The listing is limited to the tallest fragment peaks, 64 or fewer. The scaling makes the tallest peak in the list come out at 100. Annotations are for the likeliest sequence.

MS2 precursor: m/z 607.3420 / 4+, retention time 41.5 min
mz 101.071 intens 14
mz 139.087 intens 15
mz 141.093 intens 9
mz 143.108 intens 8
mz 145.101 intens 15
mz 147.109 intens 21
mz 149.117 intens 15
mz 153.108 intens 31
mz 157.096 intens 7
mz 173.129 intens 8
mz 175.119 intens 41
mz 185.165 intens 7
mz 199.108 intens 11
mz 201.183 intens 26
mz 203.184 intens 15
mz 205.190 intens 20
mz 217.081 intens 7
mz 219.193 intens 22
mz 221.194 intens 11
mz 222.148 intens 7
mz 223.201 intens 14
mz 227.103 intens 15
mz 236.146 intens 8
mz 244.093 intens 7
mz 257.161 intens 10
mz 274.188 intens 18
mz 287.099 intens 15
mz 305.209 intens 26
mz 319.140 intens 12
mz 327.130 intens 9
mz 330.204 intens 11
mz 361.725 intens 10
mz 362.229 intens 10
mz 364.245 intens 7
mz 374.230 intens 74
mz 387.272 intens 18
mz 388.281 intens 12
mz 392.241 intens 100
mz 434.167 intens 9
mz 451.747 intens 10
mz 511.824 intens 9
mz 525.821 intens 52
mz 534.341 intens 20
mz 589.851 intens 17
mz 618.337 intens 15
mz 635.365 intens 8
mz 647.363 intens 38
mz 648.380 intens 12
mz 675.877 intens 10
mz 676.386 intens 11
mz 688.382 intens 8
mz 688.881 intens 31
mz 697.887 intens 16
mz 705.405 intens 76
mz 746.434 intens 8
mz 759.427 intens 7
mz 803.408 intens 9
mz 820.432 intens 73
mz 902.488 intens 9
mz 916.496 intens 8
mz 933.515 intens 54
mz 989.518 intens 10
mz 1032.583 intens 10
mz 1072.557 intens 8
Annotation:
b1+	392.241
y6+	705.405
y7+	820.432
y8+	933.515
b4++	525.821
y1+	175.119
b6++	647.363
b7-H2O++	688.881
y4+	534.341
y2+	274.188
y3+	387.272
b5++	589.851
b7++	697.887
int. PE	227.103
b3+	618.337
int. DGN	287.099
immonium Q	101.071
int. GNF	319.140
y5+	648.380
int. PE-CO	199.108
y2-NH3+	257.161
y9+	1032.583
int. DGNF	434.167
int. PEK(+304.21)QD	902.488
y7-NH3+	803.408
y6-NH3+	688.382
y8-NH3+	916.496
a1+	364.245
int. QD	244.093
int. DT	217.081
Candidate peptides:
- (+304.21)-SPEK(+304.21)QDTVLDGNFIVR, probability 0.99
Modifications: an iTRAQ 8-plex tag on the N-terminus and an iTRAQ 8-plex tag on K4
Theoretical neutral mass: 2425.3426 Da
Precursor error: -1.5 ppm
Intensity explained: 60%
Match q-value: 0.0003
Precursor neutral mass: 2425.339 Da
Residues the ladder does not order: P2-E3

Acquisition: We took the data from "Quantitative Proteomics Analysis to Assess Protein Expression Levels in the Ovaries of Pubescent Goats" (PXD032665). The sample was obtained from Capra hircus. The sample: strain: Anhui white goat; material: ovary; itraq mix: prepubertal and pubertal ovaries. Digestion was done with trypsin. Measured on Q Exactive HF.